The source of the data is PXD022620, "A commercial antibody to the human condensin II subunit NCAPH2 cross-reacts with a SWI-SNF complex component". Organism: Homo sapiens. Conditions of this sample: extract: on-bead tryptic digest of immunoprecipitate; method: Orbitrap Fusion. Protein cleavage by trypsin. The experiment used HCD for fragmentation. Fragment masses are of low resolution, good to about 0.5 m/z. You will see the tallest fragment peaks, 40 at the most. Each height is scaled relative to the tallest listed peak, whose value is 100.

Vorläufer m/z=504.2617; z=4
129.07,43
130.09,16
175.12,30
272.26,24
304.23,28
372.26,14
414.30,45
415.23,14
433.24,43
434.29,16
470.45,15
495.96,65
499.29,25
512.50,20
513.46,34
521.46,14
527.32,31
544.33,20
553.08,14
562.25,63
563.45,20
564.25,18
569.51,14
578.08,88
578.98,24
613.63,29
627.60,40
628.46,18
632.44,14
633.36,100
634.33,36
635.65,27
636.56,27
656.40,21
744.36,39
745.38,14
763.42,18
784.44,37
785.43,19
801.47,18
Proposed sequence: RQEIEQKLEVQAEEER
How sure: 99%
Elemental formula: C83H140N26O32; Precursor mass error: +2.5 ppm; Backbone bonds with an ion: 12 of 15; Species: Homo sapiens; Residues the ladder does not order: R1-E3, K7-L8
Ion assignments: 129.07 (a1), 175.12 (y1), 304.23 (y2), 414.30 (b3), 433.24 (y3), 434.29 (y3 13C), 513.46 (b8++), 527.32 (b4), 544.33 (y4-H2O), 562.25 (y4), 578.08 (b9++), 627.60 (b10++), 633.36 (y5), 634.33 (y5 13C), 656.40 (b5), 744.36 (y12++), 784.44 (b6), 785.43 (b6 13C)